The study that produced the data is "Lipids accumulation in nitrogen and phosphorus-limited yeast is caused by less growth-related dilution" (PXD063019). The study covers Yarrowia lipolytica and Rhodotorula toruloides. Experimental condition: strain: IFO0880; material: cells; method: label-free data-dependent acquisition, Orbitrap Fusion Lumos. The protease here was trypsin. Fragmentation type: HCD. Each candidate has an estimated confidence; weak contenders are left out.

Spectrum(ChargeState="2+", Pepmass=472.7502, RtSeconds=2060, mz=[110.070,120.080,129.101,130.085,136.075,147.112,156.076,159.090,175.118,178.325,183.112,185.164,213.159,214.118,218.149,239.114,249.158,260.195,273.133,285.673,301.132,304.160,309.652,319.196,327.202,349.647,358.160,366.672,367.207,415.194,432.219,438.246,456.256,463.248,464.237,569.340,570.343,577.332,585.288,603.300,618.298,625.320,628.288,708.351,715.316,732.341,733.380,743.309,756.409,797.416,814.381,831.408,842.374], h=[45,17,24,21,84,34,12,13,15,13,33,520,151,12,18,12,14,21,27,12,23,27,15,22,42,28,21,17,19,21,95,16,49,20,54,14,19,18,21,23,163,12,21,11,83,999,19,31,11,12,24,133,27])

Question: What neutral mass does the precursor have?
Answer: (m/z − 1.00728) × 2 = 943.486 Da.

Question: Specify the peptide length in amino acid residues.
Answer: A total of 7 residues.

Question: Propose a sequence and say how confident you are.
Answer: LVNWQRE - firm

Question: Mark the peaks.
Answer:
  159.090 W immonium
  185.164 a2
  213.159 b2
  214.118 int. VN
  304.160 y2
  309.652 y4²⁺
  327.202 b3
  358.160 y5-NH3²⁺
  366.672 y5²⁺
  415.194 y3-NH3
  432.219 y3
  464.237 prec-NH3²⁺
  585.288 int. NWQR
  618.298 y4
  715.316 y5-NH3
  732.341 y5
  814.381 y6-NH3
  831.408 y6